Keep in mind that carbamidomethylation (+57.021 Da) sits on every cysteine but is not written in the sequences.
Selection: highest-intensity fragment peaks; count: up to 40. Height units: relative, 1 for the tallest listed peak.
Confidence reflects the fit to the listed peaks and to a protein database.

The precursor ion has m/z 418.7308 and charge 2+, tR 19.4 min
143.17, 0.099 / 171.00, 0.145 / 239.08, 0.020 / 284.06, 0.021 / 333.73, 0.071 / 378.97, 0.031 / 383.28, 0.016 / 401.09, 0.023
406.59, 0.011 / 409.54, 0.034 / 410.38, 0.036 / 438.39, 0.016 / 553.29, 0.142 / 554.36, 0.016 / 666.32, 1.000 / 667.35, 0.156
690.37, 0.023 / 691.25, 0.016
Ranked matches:
- AVIDYQK [99%]
Chemical formula: C38H61N9O12
Precursor error: +3.7 ppm
Explained intensity: 89%
Bonds covered: 3 of 6
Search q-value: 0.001
Precursor neutral mass: 835.447 Da
Order not shown by the fragments: A1-V2, D4-Q6
Fragment assignments:
| m/z | ion |
|---|---|
| 143.17 | a2 |
| 171.00 | b2 |
| 284.06 | b3 |
| 333.73 | y5 2+ |
| 553.29 | y4 |
| 554.36 | y4 isotope |
| 666.32 | y5 |
| 667.35 | y5 isotope |
| 690.37 | b6 |

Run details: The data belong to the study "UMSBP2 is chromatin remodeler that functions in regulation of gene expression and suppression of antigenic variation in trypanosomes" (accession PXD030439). Sample origin: Trypanosoma brucei. Sample conditions: material: cell lysate; treatment: affinity pull-down with TbUMSBP2 bait; extract: high-salt eluate, SDS-PAGE gel band, tryptic digest. Enzyme: trypsin. Instrument and fragmentation method: LTQ Orbitrap, CID. The fragment scans are low resolution (about ±0.5 m/z).